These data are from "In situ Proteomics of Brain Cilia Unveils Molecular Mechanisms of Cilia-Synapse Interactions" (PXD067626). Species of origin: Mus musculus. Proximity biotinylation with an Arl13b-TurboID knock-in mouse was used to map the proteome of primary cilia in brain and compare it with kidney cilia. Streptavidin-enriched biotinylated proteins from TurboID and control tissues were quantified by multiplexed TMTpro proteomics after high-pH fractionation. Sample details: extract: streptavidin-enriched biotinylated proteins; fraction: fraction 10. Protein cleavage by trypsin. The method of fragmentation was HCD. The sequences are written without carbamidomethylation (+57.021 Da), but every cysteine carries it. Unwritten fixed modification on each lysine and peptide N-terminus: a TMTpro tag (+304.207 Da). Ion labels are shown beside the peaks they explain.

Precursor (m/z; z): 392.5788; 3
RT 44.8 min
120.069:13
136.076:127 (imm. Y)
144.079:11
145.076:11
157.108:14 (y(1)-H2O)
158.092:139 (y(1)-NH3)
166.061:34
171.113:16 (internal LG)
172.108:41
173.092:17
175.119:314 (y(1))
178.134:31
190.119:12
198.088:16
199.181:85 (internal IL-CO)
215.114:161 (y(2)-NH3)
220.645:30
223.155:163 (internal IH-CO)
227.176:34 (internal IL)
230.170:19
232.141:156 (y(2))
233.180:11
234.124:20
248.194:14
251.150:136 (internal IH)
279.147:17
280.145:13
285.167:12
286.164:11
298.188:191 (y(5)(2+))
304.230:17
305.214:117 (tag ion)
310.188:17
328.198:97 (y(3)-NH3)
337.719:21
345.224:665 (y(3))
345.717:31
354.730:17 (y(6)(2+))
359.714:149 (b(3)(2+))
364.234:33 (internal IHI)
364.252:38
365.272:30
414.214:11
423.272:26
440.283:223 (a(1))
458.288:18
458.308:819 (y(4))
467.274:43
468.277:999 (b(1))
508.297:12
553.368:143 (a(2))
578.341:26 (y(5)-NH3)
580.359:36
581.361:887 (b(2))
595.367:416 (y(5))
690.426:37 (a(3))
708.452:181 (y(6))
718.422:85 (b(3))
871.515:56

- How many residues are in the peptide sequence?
  Its length is 7 residues.

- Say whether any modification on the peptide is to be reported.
  None to report.

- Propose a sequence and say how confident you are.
  YIHILGR
Posterior probability: 99%

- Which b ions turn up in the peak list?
  b1, b2 and b3.

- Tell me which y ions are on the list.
  y1, y2, y3, y4, y5 and y6.

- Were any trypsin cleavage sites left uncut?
  Zero.